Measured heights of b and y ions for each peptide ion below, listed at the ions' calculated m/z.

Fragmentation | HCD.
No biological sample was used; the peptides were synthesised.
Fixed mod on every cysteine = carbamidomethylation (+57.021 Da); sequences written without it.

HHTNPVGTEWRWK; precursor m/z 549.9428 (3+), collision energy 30
147.113 [0.166] y1+; 245.611 [0.214] b4++; 275.125 [0.188] b2+; 294.138 [0.354] b5++; 343.672 [0.018] b6++; 372.183 [0.032] b7++; 453.235 [0.059] y6++; 481.746 [0.103] y7++; 489.293 [0.025] y3+; 490.216 [1.000] b4+;
579.806 [0.151] y9++; 636.828 [0.019] y10++; 658.318 [0.024] b11++; 675.373 [0.204] y4+; 686.337 [0.028] b6+; 687.352 [0.130] y11++; 743.358 [0.058] b7+; 755.881 [0.136] y12++; 905.463 [0.119] y6+; 962.484 [0.961] y7+;
1061.553 [0.024] y8+; 1158.605 [0.026] y9+

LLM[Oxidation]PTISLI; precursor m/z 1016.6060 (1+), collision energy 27
227.175 [0.101] b2+; 245.186 [0.016] y2+; 332.218 [0.010] y3+; 374.211 [0.597] b3+; 445.302 [0.023] y4+; 471.264 [0.012] b4+; 546.350 [0.015] y5+; 572.311 [0.221] b5+; 643.403 [1.000] y6+; 685.395 [0.319] b6+;
772.427 [0.214] b7+; 790.438 [0.142] y7+; 885.511 [0.146] b8+

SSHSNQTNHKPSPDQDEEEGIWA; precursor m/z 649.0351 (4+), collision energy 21
276.134 [0.621] y2+; 312.130 [0.005] b3+; 389.218 [0.008] y3+; 399.162 [0.005] b4+; 506.562 [0.007] b14+++; 561.258 [0.010] b10++; 587.591 [0.012] b16+++; 630.605 [0.017] b17+++; 673.619 [0.065] b18+++; 716.634 [0.078] b19+++;
735.641 [1.000] b20+++; 759.340 [0.020] b14++; 761.337 [0.006] y20+++; 773.335 [0.799] b21+++; 823.369 [0.006] b15++; 835.362 [0.043] b22+++; 836.034 [0.037] y22+++; 880.883 [0.014] b16++; 945.404 [0.011] b17++; 1009.925 [0.015] b18++;
1074.447 [0.013] b19++; 1102.957 [0.707] b20++; 1159.499 [0.032] b21++

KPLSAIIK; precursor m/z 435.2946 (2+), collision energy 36
147.113 [0.923] y1+; 226.155 [0.191] b2+; 260.197 [0.590] y2+; 339.239 [0.213] b3+; 362.242 [0.025] b7++; 371.247 [0.246] y7++; 373.281 [0.251] y3+; 426.271 [0.030] b4+; 444.318 [0.133] y4+; 497.308 [0.461] b5+;
531.350 [0.618] y5+; 610.392 [0.618] b6+; 644.434 [0.532] y6+; 723.476 [0.089] b7+; 741.487 [1.000] y7+

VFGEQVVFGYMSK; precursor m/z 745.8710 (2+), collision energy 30
147.113 [0.068] y1+; 234.145 [0.241] y2+; 247.144 [0.495] b2+; 304.166 [0.280] b3+; 365.185 [0.263] y3+; 433.208 [0.121] b4+; 528.249 [0.138] y4+; 529.771 [0.012] y9++; 561.267 [0.199] b5+; 585.270 [0.532] y5+;
660.335 [0.195] b6+; 696.337 [0.080] y12++; 732.339 [0.870] y6+; 759.404 [0.041] b7+; 831.407 [1.000] y7+; 906.472 [0.010] b8+; 930.475 [0.603] y8+; 1058.534 [0.411] y9+; 1187.577 [0.118] y10+; 1244.598 [0.989] y11+;
1391.666 [0.082] y12+

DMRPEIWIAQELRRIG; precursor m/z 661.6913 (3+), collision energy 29
189.123 [0.044] y2+; 247.075 [0.066] b2+; 307.708 [0.264] y5++; 345.224 [0.058] y3+; 403.176 [0.240] b3+; 464.721 [0.093] b7++; 471.778 [0.037] y8++; 521.263 [0.048] b8++; 528.320 [0.055] y9++; 556.781 [0.029] b9++;
621.359 [0.045] y10++; 629.271 [0.053] b5+; 677.901 [0.152] y11++; 742.355 [0.167] b6+; 790.949 [1.000] y13++; 928.435 [0.190] b7+; 1041.519 [0.077] b8+

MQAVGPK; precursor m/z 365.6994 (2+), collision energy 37
147.113 [0.708] y1+; 244.166 [0.746] y2+; 260.106 [0.129] b2+; 301.187 [1.000] y3+; 400.255 [0.257] y4+; 471.293 [0.177] y5+; 599.351 [0.192] y6+

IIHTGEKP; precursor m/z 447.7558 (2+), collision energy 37
116.071 [1.000] y1+; 227.175 [0.026] b2+; 244.166 [0.063] y2+; 334.672 [0.077] y6++; 364.234 [0.249] b3+; 391.214 [0.021] y7++; 430.230 [0.040] y4+; 465.282 [0.037] b4+; 522.303 [0.018] b5+; 531.277 [0.074] y5+;
651.346 [0.045] b6+; 668.336 [0.082] y6+; 779.441 [0.013] b7+; 781.420 [0.013] y7+

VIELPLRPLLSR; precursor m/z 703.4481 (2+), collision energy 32
175.119 [0.257] y1+; 213.160 [0.290] b2+; 262.151 [0.029] y2+; 342.202 [0.362] b3+; 455.286 [0.045] b4+; 476.309 [0.104] y8++; 532.851 [1.000] y9++; 585.372 [0.146] y5+; 597.372 [0.050] y10++; 653.914 [0.041] y11++;
821.524 [0.060] b7+; 951.610 [0.070] y8+; 1144.745 [0.038] b10+; 1193.736 [0.013] y10+; 1231.777 [0.095] b11+

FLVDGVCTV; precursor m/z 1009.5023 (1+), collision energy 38
118.086 [0.040] y1+; 219.134 [0.117] y2+; 261.160 [1.000] b2+; 360.228 [0.067] b3+; 379.165 [0.230] y3+; 475.255 [0.078] b4+; 532.277 [0.145] b5+; 631.345 [0.017] b6+

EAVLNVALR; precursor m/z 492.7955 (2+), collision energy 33
175.119 [0.238] y1+; 201.087 [0.367] b2+; 288.203 [0.080] y2+; 300.155 [0.128] b3+; 343.221 [0.017] y6++; 359.240 [0.323] y3+; 458.309 [0.343] y4+; 572.352 [1.000] y5+; 685.436 [0.912] y6+; 784.504 [0.314] y7+;
855.541 [0.032] y8+

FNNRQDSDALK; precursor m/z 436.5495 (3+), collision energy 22
147.113 [0.074] y1+; 262.119 [0.100] b2+; 266.635 [0.019] b4++; 331.234 [0.065] y3+; 388.178 [0.060] b6++; 446.261 [0.046] y4+; 466.743 [0.029] y8++; 489.207 [0.025] b8++; 523.765 [0.621] y9++; 532.263 [0.023] b4+;
533.293 [0.108] y5+; 580.786 [1.000] y10++; 648.320 [0.060] y6+; 1048.444 [0.018] b9+

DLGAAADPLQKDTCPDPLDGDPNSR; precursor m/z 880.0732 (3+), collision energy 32
175.119 [0.126] y1+; 229.118 [0.201] b2+; 286.140 [0.429] b3+; 357.177 [0.182] b4+; 428.214 [0.154] b5+; 473.247 [1.000] y4+; 485.733 [0.190] y9++; 499.251 [0.062] b6+; 543.247 [0.041] y10++; 591.773 [0.088] y11++;
614.278 [0.052] b7+; 645.295 [0.334] y6+; 648.825 [0.026] b13++; 711.331 [0.034] b8+; 760.322 [0.235] y7+; 824.415 [0.043] b9+; 843.873 [0.030] y15++; 873.406 [0.097] y8+; 952.473 [0.035] b10+; 970.459 [0.639] y9+;
1012.971 [0.219] y18++; 1141.521 [0.044] y21++; 1182.539 [0.274] y11+; 1443.617 [0.052] y13+; 1558.644 [0.038] y14+

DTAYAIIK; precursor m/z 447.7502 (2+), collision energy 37
147.113 [0.660] y1+; 217.082 [0.339] b2+; 260.197 [1.000] y2+; 288.119 [0.052] b3+; 373.281 [0.299] y3+; 390.237 [0.004] y7++; 444.318 [0.501] y4+; 451.182 [0.017] b4+; 522.219 [0.020] b5+; 607.381 [0.457] y5+;
678.419 [0.373] y6+; 779.466 [0.004] y7+